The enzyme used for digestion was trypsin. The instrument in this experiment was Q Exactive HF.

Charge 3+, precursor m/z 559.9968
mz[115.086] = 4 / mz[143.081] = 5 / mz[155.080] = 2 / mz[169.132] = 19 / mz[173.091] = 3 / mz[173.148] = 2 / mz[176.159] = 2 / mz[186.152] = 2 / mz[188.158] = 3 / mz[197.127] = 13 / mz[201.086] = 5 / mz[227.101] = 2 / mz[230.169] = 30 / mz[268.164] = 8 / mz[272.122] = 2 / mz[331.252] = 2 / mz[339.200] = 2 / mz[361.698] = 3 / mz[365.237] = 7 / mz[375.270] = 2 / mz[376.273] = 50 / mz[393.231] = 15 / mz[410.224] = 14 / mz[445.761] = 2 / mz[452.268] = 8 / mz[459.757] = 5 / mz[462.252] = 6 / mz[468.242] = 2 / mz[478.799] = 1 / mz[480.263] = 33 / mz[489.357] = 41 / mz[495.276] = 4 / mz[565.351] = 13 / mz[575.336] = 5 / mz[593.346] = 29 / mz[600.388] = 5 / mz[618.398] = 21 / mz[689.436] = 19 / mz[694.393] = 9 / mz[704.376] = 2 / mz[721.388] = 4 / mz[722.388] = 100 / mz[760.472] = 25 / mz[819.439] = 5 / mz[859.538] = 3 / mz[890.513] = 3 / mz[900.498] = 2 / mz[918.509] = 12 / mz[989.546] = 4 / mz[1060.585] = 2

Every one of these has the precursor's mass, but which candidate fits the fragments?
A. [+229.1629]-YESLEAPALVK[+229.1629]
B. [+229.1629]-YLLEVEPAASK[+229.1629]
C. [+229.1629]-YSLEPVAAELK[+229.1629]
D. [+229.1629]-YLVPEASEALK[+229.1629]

Answer: C
Looking at matched b and y ions, we get 4 for A, 2 for B, 15 for C and 5 for D.

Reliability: high
Peak assignments:
722.388	b4
376.273	y1
489.357	y2
480.263	b2
230.169	intact tag
593.346	b3
760.472	y5
618.398	y3
689.436	y4
169.132	internal PV-CO
393.231	b1
197.127	internal PV
565.351	a3
918.509	b6
694.393	a4
268.164	internal PVA
452.268	a2
365.237	a1
462.252	b2-H2O
143.081	internal AA
819.439	b5
201.086	internal AE
600.388	y3-H2O
575.336	b3-H2O
115.086	internal AA-CO
989.546	b7
173.091	internal AE-CO
859.538	y6
890.513	a6
227.101	internal EP
272.122	internal AAE
704.376	b4-H2O
1060.585	b8
900.498	b6-H2O
339.200	internal PVAA
468.242	internal PVAAE
478.799	y7++